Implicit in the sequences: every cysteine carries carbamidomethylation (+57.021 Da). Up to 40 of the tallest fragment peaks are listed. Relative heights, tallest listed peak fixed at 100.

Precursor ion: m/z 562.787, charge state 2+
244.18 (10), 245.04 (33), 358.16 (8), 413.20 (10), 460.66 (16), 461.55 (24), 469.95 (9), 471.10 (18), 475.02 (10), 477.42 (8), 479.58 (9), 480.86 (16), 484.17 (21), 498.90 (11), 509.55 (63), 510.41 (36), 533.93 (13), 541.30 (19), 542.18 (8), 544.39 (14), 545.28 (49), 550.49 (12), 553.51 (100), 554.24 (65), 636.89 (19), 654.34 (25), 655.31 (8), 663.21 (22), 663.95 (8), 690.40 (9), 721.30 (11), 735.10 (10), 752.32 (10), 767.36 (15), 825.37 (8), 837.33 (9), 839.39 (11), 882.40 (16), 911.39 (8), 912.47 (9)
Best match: GNADIIQISGH (0.99)
Mods: none
Chemical formula: C47H77N15O17
Monoisotopic mass: 1123.5622 Da
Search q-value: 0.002
From protein: glutamate synthase (ferredoxin) (KP509_38G027700, A0A8T2Q2J3)
Organism: Ceratopteris richardii
Observed mass: 1123.559 Da
Termini: one end was not made by the enzyme
Residues whose order the peaks leave open: G1-N2, G10-H11
Assigned peaks: [(358.16, "b4"), (413.20, "y4"), (471.10, "b5"), (477.42, "y9++"), (541.30, "y5"), (542.18, "y5 isotope"), (553.51, "p-H2O++"), (654.34, "y6"), (655.31, "y6 isotope"), (767.36, "y7"), (825.37, "b8"), (882.40, "y8"), (912.47, "b9")]

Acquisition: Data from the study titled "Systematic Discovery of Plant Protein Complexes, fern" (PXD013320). Organism(s): Ceratopteris richardii. Sample details: run type: fraction series; material: frond extract; extract: native extract, size exclusion chromatography. Enzyme: trypsin. Instrument for these spectra: Orbitrap Fusion. The fragment scans are low resolution (about ±0.5 m/z).